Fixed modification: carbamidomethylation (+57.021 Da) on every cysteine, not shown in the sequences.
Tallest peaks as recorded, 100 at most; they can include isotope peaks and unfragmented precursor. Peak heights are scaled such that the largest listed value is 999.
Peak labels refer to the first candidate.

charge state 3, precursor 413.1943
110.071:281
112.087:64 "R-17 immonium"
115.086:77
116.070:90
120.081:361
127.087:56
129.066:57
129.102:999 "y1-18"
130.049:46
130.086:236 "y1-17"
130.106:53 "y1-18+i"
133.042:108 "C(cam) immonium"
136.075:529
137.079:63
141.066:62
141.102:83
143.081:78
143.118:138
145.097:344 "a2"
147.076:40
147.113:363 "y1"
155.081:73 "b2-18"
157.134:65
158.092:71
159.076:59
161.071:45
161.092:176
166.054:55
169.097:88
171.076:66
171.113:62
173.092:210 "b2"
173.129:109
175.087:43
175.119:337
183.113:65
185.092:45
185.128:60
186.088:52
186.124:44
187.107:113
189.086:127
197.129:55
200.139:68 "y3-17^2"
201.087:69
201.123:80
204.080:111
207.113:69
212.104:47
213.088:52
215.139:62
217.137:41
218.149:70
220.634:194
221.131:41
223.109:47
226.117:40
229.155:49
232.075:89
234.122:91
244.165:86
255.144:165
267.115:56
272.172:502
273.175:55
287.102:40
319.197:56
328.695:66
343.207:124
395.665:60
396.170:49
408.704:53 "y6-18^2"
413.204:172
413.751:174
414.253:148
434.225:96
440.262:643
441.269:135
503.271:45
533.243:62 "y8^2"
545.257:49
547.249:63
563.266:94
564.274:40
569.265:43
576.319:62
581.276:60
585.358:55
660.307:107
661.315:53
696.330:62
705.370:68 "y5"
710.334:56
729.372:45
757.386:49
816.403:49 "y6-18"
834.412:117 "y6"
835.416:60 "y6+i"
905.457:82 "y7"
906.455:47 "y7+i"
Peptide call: TACAEECIRK
Chance of being right: 0.99
Other contenders: none found
Modified residues: only the fixed ones
Chemical formula: C48H84N16O18S2
Calculated monoisotopic mass: 1236.5591 Da
Share of listed intensity explained: 27%
Backbone bonds with an ion: 5 of 9
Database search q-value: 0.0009

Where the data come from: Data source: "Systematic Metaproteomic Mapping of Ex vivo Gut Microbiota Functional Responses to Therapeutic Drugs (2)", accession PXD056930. Proteolysis: trypsin. The spectra come from Orbitrap Exploris 480, and fragmentation was by HCD.